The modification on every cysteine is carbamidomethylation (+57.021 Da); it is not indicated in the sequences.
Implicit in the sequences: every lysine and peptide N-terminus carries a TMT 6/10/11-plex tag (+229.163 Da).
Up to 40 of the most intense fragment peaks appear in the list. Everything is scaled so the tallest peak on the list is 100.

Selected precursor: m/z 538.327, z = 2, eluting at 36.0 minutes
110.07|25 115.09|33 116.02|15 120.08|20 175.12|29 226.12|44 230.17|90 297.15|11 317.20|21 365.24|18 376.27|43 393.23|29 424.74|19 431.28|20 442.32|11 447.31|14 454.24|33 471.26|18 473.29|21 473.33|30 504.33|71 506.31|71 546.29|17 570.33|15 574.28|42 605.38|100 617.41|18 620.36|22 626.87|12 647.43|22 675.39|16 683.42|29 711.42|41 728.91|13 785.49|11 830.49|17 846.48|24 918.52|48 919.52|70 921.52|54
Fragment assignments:
mz,ion
175.12,y(1) +R
471.26,y(4) +PQA
570.33,y(5) +V
683.42,y(6) +L
393.23,b(1) +Y
506.31,b(2) +L
605.38,b(3) +V
830.49,b(5) +PQ
454.24,y(4)-NH3
365.24,a(1)
297.15,int PQA
230.17,intact tag
Putative peptide: YLVPQAR (confidence 98%)
Formula: C47[13C]4H83N12[15N]O12
Monoisotopic mass: 1074.6389 Da
Protein match: Lon protease homolog, mitochondrial (LONP1, A0ABI7ZML1)
Position in protein: 674-680
Neutral mass: 1074.639 Da
Stretches of unproven order: P4-Q5

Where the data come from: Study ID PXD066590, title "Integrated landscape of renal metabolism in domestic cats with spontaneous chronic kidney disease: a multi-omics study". The sample was prepared from Felis catus. Sample details: material: kidney medulla. The proteins were cleaved with trypsin. The instrument in this experiment was Orbitrap Fusion Lumos.